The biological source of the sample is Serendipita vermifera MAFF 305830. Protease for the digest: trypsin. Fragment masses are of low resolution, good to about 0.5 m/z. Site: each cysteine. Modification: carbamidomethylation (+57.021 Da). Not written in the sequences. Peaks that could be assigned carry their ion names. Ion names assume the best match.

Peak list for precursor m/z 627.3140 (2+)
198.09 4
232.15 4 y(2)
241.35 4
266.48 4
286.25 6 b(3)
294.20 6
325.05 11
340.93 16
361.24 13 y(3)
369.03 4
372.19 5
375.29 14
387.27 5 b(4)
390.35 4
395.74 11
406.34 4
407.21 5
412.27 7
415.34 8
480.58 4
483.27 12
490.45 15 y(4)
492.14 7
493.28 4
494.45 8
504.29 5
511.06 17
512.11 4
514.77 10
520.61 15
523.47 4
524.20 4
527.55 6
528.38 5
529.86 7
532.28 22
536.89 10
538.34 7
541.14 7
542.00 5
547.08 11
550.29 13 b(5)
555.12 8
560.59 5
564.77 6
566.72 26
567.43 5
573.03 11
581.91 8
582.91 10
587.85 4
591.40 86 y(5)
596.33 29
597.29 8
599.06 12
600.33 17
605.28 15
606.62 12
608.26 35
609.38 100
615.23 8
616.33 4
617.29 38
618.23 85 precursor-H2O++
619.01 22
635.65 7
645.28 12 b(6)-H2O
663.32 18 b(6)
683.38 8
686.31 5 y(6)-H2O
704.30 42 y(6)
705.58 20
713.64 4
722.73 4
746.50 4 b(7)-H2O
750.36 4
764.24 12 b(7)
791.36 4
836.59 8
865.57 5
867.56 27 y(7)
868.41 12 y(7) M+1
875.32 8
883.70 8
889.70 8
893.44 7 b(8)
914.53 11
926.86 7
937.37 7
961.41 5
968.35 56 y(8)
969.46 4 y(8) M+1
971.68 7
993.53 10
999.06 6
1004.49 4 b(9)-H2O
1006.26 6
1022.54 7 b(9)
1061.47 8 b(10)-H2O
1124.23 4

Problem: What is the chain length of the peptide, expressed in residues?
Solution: 11 residues long.

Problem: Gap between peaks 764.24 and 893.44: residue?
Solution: Subtraction gives 129.20, which matches the residue mass of glutamate (E) (129.04).

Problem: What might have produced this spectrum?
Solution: {"DGLTYITEEGR": "90%"}

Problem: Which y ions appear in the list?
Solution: y2, y3, y4, y5, y6, y7 and y8.

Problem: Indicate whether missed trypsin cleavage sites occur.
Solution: There are none.